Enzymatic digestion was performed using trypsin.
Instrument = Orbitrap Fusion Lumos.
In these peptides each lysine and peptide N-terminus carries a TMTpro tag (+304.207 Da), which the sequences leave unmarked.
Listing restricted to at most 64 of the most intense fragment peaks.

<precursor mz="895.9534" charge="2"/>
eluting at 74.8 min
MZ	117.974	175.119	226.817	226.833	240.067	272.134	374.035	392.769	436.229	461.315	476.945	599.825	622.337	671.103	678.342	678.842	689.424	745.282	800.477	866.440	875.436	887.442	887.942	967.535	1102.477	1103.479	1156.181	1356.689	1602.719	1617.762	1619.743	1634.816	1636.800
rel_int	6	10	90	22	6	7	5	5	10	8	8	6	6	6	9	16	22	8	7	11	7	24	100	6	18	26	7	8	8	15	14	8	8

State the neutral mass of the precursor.
M = (m/z − 1.00728) × 2 = 1789.892 Da.

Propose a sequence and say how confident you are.
- RLDFMMQEFNR | 0.99

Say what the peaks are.
175.119: y1+ +R
436.229: y3+ +FN
1102.477: y8+
461.315: b1+ +R
689.424: b3+ +LD
967.535: b5+ +FM
678.342: b8++ +MQE
272.134: y2-NH3+
887.442: prec-NH3++

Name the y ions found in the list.
y1, y3 and y8.

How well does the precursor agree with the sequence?
Theoretical m/z = 895.9537, thus error = -0.3 ppm.

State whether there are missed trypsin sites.
It contains 1, located after R1.